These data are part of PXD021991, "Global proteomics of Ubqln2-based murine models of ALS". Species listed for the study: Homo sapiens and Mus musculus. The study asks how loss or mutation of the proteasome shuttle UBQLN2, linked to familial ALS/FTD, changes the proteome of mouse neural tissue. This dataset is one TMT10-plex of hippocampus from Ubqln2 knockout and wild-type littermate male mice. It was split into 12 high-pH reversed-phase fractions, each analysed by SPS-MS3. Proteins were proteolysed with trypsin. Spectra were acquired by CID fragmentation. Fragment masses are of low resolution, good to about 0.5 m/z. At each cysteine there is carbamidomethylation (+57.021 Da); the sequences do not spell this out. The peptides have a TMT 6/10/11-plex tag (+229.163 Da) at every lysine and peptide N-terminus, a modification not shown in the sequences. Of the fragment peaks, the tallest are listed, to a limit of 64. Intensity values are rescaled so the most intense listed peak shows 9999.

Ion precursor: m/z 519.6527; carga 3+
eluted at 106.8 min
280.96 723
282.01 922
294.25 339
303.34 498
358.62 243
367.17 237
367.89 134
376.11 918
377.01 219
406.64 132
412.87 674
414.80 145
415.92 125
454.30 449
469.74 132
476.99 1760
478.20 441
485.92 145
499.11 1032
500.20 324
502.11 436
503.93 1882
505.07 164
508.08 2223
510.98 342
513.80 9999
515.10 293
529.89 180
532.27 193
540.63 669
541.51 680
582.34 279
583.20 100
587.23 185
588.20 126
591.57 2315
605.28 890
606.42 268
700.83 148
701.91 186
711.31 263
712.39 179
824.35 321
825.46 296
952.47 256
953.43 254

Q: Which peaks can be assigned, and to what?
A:
y1 +K: 376.11
y3 +QT: 605.28
y4++ +Q: 367.17
b3 +VGI: 499.11
b5 +PD: 711.31
b6 +L: 824.35
b7 +Q: 952.47
b8++ +Q: 540.63
b9++ +T: 591.57
b9-H2O++: 582.34
b7++ or y2: 476.99
parent-H2O+++: 513.80
y1 iso1: 377.01
b3 iso1: 500.20
y3 iso1: 606.42

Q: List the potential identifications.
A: VGIPDLQQTK
Confidence: 98%

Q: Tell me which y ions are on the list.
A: y1, y3 and y4.

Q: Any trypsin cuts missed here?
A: None were missed.

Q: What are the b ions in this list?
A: b3, b5, b6, b7, b8 and b9.